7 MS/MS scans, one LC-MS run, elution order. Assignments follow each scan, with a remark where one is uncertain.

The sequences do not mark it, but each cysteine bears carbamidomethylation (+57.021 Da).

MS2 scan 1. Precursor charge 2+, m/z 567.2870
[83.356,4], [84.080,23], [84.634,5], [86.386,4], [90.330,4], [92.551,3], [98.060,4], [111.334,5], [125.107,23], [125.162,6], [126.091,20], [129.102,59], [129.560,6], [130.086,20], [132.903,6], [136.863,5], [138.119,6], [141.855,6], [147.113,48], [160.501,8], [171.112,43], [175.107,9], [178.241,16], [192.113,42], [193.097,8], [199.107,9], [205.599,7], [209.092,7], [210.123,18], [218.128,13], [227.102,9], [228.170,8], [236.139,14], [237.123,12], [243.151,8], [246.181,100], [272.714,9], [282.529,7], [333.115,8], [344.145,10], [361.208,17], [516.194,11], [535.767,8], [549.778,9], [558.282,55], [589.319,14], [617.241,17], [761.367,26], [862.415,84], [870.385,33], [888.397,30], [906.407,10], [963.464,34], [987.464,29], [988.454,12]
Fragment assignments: 147.113: y1 +K, 246.181: y2 +V, 361.208: y3 +D, 589.319: y5 +VE, 761.367: y7 +GD, 862.415: y8 +T, 963.464: y9 +T, 171.112: b1 +[Acetyl]-K, 888.397: b8, 987.464: b9 +V, 129.102: y1-H2O, 130.086: y1-NH3, 228.170: y2-H2O, 870.385: b8-H2O, 558.282: prec-H2O++, 344.145: internal DVE, 84.080: K-NH3 immonium
Peptide candidates: {"[Acetyl]-KTTGDVEDVK": 0.90}

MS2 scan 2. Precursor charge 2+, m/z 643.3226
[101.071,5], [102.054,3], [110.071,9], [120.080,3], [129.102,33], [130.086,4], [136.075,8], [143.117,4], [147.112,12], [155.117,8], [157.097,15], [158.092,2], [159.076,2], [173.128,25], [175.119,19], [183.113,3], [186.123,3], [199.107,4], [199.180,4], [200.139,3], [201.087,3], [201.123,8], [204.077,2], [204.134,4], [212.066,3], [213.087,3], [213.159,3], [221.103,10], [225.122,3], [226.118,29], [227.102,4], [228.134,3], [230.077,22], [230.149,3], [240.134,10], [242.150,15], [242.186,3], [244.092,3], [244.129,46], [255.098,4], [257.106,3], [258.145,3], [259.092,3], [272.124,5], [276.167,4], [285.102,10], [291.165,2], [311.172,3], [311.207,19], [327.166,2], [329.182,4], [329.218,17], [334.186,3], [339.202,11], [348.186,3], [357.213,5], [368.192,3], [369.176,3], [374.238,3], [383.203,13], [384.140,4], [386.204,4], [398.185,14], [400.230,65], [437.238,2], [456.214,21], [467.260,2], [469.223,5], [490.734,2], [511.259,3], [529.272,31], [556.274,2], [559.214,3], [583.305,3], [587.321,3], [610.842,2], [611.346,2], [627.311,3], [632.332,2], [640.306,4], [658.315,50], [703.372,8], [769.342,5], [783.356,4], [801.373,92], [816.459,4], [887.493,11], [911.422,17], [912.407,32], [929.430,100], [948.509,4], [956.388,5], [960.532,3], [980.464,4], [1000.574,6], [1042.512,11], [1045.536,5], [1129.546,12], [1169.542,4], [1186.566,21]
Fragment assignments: 175.119: y1 +R, 400.230: y3 +PQ, 529.272: y4 +E, 658.315: y5 +E, 801.373: y6 +E[Methyl], 929.430: y7 +Q, 1042.512: y8 +I, 1129.546: y9 +S, 1186.566: y10 +G, 157.097: b2 +VG, 244.129: b3 +S, 357.213: b4 +I, 158.092: y1-NH3, 383.203: y3-NH3, 511.259: y4-H2O, 640.306: y5-H2O, 783.356: y6-H2O, 911.422: y7-H2O, 912.407: y7-NH3, 456.214: y7-H2O++, 556.274: y9-H2O++, 1169.542: y10-NH3, 226.118: b3-H2O, 339.202: b4-H2O, 467.260: b5-H2O, 129.102: a2, 329.218: a4, 173.128: internal SI-CO, 183.113: internal SI-H2O, 199.107: internal EP-CO, 201.123: internal SI, 227.102: internal EP, 240.134: internal GSI-H2O, 242.150: internal IQ, 258.145: internal GSI, 259.092: internal EE, 272.124: internal QE[Methyl], 311.172: internal SIQ-H2O, 329.182: internal SIQ, 386.204: internal GSIQ, 101.071: Q immonium, 102.054: E immonium
Peptide candidates: {"VGSIQE[Methyl]EEPQR": 0.90}

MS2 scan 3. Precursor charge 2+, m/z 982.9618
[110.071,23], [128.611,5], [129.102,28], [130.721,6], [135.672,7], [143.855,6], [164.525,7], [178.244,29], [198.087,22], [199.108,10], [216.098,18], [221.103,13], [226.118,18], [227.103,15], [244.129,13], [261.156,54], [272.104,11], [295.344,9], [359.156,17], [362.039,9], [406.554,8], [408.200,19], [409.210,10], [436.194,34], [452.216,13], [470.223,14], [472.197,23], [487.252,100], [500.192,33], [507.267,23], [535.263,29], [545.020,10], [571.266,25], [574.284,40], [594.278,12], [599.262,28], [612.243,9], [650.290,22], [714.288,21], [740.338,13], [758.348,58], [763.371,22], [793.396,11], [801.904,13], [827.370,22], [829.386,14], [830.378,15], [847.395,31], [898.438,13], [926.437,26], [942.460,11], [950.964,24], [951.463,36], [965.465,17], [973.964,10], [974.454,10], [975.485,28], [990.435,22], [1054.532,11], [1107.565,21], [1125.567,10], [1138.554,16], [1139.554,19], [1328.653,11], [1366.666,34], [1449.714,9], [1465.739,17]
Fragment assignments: 261.156: y2 +NK, 487.252: y4 +PE, 574.284: y5 +S, 847.395: y7 +AW[Oxidation], 975.485: y8 +K, 1138.554: y9 +Y, 1366.666: y11 +DL, 1465.739: y12 +V, 801.904: y13++ +H, 216.098: b3 +GSA, 500.192: b5 +M[Oxidation]H, 599.262: b6 +V, 714.288: b7 +D, 827.370: b8 +L, 990.435: b9 +Y, 129.102: y1-H2O, 244.129: y2-NH3, 470.223: y4-NH3, 758.348: y6-H2O, 829.386: y7-H2O, 198.087: b3-H2O, 436.194: b5-CH4SO, 535.263: b6-CH4SO, 650.290: b7-CH4SO, 763.371: b8-CH4SO, 926.437: b9-CH4SO, 1054.532: b10-CH4SO, 1125.567: b11-CH4SO, 472.197: a5, 571.266: a6, 950.964: prec-CH4SO++, 973.964: prec-H2O++, 974.454: prec-NH3++, 199.108: internal PE-CO, 227.103: internal PE, 110.071: H immonium, 951.463: prec-CH4SO++ iso1, 1139.554: y9 iso1
Peptide candidates: {"GSAM[Oxidation]HVDLYKAW[Oxidation]SPENK": 0.70}

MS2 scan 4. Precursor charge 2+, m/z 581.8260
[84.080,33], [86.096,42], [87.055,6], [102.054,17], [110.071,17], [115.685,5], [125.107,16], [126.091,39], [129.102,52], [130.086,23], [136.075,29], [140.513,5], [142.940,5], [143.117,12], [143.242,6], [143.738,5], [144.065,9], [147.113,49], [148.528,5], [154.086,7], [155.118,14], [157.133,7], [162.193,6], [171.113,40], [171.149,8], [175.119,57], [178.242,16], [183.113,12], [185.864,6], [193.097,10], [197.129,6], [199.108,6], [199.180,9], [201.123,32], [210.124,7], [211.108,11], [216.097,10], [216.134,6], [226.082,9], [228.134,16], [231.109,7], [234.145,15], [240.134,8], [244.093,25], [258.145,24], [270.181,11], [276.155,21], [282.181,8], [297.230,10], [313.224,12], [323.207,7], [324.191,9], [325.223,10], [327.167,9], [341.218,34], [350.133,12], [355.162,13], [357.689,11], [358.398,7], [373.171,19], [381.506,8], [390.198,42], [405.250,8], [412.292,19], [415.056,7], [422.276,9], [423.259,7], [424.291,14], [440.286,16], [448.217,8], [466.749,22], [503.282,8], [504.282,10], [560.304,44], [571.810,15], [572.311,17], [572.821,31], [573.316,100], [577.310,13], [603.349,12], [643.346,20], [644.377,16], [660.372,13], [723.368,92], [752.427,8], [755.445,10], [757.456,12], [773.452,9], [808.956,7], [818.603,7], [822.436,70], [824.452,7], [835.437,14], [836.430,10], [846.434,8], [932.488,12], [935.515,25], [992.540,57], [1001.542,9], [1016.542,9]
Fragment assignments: 147.113: y1 +K, 276.155: y2 +E, 390.198: y3 +N, 503.282: y4 +I, 560.304: y5 +G, 723.368: y6 +Y, 822.436: y7 +V, 935.515: y8 +I, 992.540: y9 +G, 171.113: b1 +[Acetyl]-K, 228.134: b2 +G, 341.218: b3 +I, 440.286: b4 +V, 603.349: b5 +Y, 660.372: b6 +G, 773.452: b7 +I, 1016.542: b9 +NE, 129.102: y1-H2O, 130.086: y1-NH3, 258.145: y2-H2O, 373.171: y3-NH3, 210.124: b2-H2O, 211.108: b2-NH3, 323.207: b3-H2O, 324.191: b3-NH3, 422.276: b4-H2O, 423.259: b4-NH3, 643.346: b6-NH3, 755.445: b7-H2O, 143.117: a1, 313.224: a3, 412.292: a4, 572.821: prec-H2O++, 573.316: prec-NH3++, 216.097: internal NE-CO, 226.082: internal NE-H2O, 244.093: internal NE, 270.181: internal GIV, 448.217: internal YGIN, 84.080: K-NH3 immonium, 86.096: L/I immonium, 87.055: N immonium, 102.054: E immonium, 136.075: Y immonium
Peptide candidates: {"[Acetyl]-KGIVYGINEK": 0.90}

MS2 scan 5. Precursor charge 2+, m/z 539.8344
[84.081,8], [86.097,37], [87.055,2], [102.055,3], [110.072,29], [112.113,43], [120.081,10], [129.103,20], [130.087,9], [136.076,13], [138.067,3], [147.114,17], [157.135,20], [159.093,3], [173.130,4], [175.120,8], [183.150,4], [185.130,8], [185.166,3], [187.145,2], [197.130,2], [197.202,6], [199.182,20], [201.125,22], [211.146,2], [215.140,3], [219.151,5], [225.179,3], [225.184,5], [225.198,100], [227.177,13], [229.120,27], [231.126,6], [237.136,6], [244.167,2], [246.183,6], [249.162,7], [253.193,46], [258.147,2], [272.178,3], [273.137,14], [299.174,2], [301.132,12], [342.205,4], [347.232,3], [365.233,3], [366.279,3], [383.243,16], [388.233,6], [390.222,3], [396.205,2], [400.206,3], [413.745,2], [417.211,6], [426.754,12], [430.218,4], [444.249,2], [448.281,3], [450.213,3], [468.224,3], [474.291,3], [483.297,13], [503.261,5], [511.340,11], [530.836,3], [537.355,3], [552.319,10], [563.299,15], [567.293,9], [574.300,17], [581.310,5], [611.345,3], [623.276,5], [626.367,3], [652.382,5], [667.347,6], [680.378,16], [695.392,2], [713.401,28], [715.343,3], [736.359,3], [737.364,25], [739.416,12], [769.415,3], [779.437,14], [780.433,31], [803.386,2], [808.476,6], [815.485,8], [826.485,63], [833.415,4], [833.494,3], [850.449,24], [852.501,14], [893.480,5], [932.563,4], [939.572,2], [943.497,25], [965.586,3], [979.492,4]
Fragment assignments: 147.114: y1 +K, 246.183: y2 +V, 383.243: y3 +H, 511.340: y4 +K, 626.367: y5 +D, 713.401: y6 +S, 826.485: y7 +L, 413.745: y7++, 939.572: y8 +L, 253.193: b2 +[Delta:H(2)C(2)]-LL, 366.279: b3 +L, 833.494: b7, 932.563: b8 +V, 129.103: y1-H2O, 130.087: y1-NH3, 365.233: y3-H2O, 695.392: y6-H2O, 808.476: y7-H2O, 815.485: b7-H2O, 112.113: a1, 225.198: a2, 530.836: prec-H2O++, 173.130: internal LS-CO, 199.182: internal LL-CO, 201.125: internal LS, 227.177: internal LL, 237.136: internal HV, 444.249: internal LSDK, 468.224: internal SDKH, 84.081: K-NH3 immonium, 86.097: L/I immonium, 110.072: H immonium
Peptide candidates: {"[Delta:H(2)C(2)]-LLLSDKHVK": 0.35}

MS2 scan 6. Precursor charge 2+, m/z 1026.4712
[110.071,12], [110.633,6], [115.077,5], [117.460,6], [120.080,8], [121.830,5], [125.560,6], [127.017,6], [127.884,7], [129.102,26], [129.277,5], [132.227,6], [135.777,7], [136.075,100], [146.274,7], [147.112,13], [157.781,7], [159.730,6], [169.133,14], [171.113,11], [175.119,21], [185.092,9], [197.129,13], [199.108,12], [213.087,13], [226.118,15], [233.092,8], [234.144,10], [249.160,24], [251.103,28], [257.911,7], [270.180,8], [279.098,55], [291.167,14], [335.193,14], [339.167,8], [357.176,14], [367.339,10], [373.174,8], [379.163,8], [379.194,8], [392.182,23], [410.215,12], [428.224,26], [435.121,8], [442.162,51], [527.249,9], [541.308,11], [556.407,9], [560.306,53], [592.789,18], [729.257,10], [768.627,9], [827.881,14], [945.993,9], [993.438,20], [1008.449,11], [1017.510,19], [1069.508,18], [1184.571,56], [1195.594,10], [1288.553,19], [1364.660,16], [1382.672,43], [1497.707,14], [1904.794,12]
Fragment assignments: 147.112: y1 +K, 291.167: y3 +SG, 428.224: y4 +H, 541.308: y5 +I, 1184.571: y10, 592.789: y10++, 1382.672: y12 +PT, 1497.707: y13 +D, 279.098: b2 +YD, 442.162: b3 +Y, 129.102: y1-H2O, 410.215: y4-H2O, 1069.508: y9-H2O, 1364.660: y12-H2O, 251.103: a2, 171.113: internal PT-CO, 185.092: internal DP-CO, 199.108: internal PT, 213.087: internal DP, 392.182: internal DYI, 110.071: H immonium, 136.075: Y immonium
Peptide candidates: {"YDYIDPTPW[Oxidation]NETIHSGK": 0.65, "YDYIDPTP[Oxidation]WNETIHSGK": 0.05}
Same sequence; the site is what is uncertain.

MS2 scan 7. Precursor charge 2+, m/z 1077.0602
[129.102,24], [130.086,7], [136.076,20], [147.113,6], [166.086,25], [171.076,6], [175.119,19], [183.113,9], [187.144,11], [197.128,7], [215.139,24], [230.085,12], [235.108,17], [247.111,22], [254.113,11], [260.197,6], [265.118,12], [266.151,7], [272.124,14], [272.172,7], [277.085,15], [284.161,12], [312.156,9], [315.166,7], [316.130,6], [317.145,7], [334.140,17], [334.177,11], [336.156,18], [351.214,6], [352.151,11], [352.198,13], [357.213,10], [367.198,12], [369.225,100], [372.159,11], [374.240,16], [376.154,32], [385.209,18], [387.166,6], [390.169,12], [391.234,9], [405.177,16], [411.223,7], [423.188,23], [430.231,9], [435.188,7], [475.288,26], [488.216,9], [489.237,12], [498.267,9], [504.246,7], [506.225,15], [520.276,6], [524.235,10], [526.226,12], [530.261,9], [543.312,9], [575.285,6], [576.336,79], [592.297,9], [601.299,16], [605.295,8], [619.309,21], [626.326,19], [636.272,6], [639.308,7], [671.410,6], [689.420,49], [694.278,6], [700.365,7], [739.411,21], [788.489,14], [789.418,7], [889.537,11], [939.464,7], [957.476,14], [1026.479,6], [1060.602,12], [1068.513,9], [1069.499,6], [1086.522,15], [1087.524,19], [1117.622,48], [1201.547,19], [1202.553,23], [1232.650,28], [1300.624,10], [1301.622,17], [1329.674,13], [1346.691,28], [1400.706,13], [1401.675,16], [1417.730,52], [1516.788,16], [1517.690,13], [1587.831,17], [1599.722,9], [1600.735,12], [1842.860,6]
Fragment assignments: 147.113: y1 +K, 260.197: y2 +L, 374.240: y3 +N, 475.288: y4 +T, 576.336: y5 +T, 689.420: y6 +I, 788.489: y7 +V, 889.537: y8 +T, 1060.602: y10 +GN, 1117.622: y11 +G, 1232.650: y12 +N[Deamidated], 1346.691: y13 +N, 1417.730: y14 +A, 1516.788: y15 +V, 1587.831: y16 +A, 215.139: b2 +LT, 129.102: y1-H2O, 130.086: y1-NH3, 357.213: y3-NH3, 671.410: y6-H2O, 1329.674: y13-NH3, 1400.706: y14-NH3, 700.365: y14-H2O++, 197.128: b2-H2O, 284.161: b3-H2O, 385.209: b4-H2O, 619.309: b6-H2O, 789.418: b8-H2O, 187.144: a2, 315.166: internal NTV, 317.145: internal TTN, 334.140: internal STY-H2O, 334.177: internal YAV, 336.156: internal TYA, 352.151: internal STY, 423.188: internal STYA, 430.231: internal ITTN, 136.076: Y immonium
Peptide candidates: {"LTSTYAVANN[Deamidated]GGNTVITTNLK": 0.99}

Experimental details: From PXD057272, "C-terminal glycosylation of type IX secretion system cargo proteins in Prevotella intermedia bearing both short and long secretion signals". The sample originates from Prevotella intermedia ATCC 25611 = DSM 20706. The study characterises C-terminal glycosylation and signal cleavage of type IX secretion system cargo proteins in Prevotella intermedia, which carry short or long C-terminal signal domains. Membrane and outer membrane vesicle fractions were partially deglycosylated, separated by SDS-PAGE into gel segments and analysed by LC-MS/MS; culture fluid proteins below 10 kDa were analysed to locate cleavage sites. Sample conditions: strain: ATCC 25611; medium: brain-heart infusion and tryptic soy broth with hemin, vitamin K and cysteine; time: 24 h growth. The peptides result from digestion with trypsin. Note that the instrument was Orbitrap Fusion Lumos.